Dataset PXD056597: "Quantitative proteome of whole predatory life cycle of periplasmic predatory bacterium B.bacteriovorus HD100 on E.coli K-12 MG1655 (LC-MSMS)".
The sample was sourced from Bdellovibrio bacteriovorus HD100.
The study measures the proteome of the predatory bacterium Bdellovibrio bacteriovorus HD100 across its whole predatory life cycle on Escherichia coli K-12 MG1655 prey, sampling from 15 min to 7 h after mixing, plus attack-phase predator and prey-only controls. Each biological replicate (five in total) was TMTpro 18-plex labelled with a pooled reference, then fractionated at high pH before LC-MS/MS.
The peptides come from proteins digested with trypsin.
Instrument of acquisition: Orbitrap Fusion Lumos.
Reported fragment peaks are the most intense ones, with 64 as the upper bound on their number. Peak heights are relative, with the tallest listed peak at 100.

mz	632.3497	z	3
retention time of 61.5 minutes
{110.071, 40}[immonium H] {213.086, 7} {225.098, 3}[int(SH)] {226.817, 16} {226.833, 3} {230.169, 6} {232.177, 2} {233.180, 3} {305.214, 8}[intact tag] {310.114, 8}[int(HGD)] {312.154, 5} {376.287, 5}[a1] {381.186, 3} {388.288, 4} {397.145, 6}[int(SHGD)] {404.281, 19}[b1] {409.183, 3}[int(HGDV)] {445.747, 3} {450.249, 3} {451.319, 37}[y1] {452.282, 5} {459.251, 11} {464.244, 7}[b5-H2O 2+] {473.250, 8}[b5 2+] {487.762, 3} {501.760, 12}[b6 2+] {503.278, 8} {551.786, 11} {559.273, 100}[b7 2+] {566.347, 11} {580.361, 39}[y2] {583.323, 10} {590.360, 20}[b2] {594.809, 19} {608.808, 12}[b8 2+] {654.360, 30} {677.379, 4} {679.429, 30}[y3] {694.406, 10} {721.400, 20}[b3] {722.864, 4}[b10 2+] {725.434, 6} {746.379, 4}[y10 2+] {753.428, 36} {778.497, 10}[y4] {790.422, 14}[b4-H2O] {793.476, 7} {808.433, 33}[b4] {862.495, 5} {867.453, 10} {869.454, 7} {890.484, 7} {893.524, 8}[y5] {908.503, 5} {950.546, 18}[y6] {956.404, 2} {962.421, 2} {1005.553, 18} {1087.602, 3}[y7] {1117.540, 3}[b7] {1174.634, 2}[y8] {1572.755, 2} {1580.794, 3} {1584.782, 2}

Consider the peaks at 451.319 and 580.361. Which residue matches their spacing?
That is a gap of 129.042, so it matches glutamate (E) (residue mass 129.043).

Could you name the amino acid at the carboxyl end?
Lysine, i.e. K.

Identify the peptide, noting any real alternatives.
[TMTpro]-VWMSHGDVVEK[TMTpro]
Reliability: 99%
Close rivals: none found

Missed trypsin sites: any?
Missed sites: 0.

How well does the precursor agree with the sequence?
Theoretical m/z = 632.3495, thus error = +0.2 ppm.